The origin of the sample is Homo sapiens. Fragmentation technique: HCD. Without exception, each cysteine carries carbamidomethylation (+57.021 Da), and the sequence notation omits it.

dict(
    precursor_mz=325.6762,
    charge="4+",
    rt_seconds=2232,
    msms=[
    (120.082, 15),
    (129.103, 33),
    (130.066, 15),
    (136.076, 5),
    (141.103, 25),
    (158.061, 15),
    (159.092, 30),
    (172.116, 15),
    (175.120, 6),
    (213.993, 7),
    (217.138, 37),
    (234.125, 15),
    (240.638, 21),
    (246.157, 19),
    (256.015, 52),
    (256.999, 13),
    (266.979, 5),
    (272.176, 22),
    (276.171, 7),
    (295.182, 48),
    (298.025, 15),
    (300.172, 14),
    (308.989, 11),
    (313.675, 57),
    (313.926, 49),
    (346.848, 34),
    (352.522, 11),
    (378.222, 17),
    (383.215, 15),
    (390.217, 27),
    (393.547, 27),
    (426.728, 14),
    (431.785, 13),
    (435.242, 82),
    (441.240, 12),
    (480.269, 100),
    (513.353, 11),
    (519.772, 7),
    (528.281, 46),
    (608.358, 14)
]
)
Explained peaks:
ion	m/z
y1 +R	175.120
y2 +A	246.157
y3 +H	383.215
y4 +P	480.269
y4^2	240.638
y5 +K	608.358
y6^2 +F	378.222
y7^2 +N	435.242
y8^2 +W	528.281
y8^3	352.522
y9^3 +L	390.217
y7-NH3^2	426.728
y8-NH3^2	519.772
a2	217.138
int. LW-CO	272.176
int. FK	276.171
int. LW	300.172
immonium F	120.082
immonium W	159.092
Interpretation: MLWNFKPHAR, firm, 99%
Mods: none
Chemical formula: C61H90N18O12S
Calculated monoisotopic mass: 1298.6706 Da
Precursor mass error: +3.9 ppm
Matched intensity: 51%
Bond coverage: 9 of 9
Protein: POC1 centriolar protein homolog B (POC1B, Q8TC44)
Protein positions: 43-52
Species: Homo sapiens
Measured neutral mass: 1298.676 Da